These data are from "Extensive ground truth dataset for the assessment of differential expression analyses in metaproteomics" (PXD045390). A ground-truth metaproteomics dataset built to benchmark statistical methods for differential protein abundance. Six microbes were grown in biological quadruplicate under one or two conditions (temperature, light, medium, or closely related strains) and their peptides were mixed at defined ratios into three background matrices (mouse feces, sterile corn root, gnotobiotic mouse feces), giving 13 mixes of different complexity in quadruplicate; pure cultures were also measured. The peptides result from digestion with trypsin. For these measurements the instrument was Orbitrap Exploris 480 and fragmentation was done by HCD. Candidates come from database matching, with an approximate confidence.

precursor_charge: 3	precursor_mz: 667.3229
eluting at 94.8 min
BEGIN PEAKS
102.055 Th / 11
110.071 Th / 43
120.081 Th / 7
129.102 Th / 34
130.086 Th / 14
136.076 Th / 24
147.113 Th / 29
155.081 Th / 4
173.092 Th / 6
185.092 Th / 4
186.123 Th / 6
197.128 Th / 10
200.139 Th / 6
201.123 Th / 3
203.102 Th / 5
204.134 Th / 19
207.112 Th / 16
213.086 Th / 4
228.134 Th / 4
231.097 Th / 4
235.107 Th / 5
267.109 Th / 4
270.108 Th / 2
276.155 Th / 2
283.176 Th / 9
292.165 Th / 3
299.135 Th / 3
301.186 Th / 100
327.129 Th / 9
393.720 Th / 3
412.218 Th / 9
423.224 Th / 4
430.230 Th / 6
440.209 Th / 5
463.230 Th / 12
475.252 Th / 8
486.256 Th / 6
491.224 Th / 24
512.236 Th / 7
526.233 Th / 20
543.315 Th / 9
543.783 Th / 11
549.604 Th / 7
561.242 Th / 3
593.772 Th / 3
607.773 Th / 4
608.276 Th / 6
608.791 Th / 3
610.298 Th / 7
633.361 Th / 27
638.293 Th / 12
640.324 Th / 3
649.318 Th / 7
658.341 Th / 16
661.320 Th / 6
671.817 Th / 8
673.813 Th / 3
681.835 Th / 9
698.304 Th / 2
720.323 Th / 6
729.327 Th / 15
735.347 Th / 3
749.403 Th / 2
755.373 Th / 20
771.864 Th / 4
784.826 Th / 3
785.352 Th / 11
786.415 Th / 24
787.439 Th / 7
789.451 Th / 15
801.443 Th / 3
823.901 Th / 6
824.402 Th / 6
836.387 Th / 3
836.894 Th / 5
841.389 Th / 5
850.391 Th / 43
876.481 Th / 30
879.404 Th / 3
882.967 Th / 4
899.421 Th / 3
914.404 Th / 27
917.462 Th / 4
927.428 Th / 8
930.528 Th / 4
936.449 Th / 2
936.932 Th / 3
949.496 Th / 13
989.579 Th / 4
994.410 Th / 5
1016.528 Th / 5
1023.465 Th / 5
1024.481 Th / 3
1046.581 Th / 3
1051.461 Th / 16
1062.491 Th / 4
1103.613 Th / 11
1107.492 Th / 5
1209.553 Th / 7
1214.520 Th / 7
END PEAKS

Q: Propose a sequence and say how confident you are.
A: [Gln->pyro-Glu]-QIEHFFEHYKDLEPGK
Conf.: very strong
Other candidates: none close

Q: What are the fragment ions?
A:
y1: 147.113
y2: 204.134
y3: 301.186
y4: 430.230
y5: 543.315
y6: 658.341
y7++: 393.720
y8: 949.496
y8++: 475.252
y9++: 543.783
y11++: 681.835
y12++: 755.373
y13++: 823.901
y13+++: 549.604
b4: 491.224
b5: 638.293
b7: 914.404
b8: 1051.461
b8++: 526.233
b9: 1214.520
b10++: 671.817
b11++: 729.327
b13++: 850.391
b15++: 927.428
y1-H2O: 129.102
y1-NH3: 130.086
y2-H2O: 186.123
y3-H2O: 283.176
y4-H2O: 412.218
y6-H2O: 640.324
y15-NH3++: 936.449
b2-H2O: 207.112
b11-H2O++: 720.323
b13-H2O++: 841.389
a2: 197.128
a4: 463.230
a5: 610.298
a8: 1023.465
parent-H2O+++: 661.320
internal-PG: 155.081
internal-EH: 267.109
internal-YK: 292.165
internal-KDLE: 486.256
internal-EHFF: 561.242
Imm-E: 102.055
Imm-H: 110.071
Imm-F: 120.081
Imm-Y: 136.076
y13++ 13C: 824.402
Probable co-eluting peptide: ETGGLSGVPLFEK/2 at m/z 667.35, with b2 231.097, y2 276.155, y3 423.224, y5 633.361, y7 789.451, y8 876.481, y10 1046.581, y11 1103.613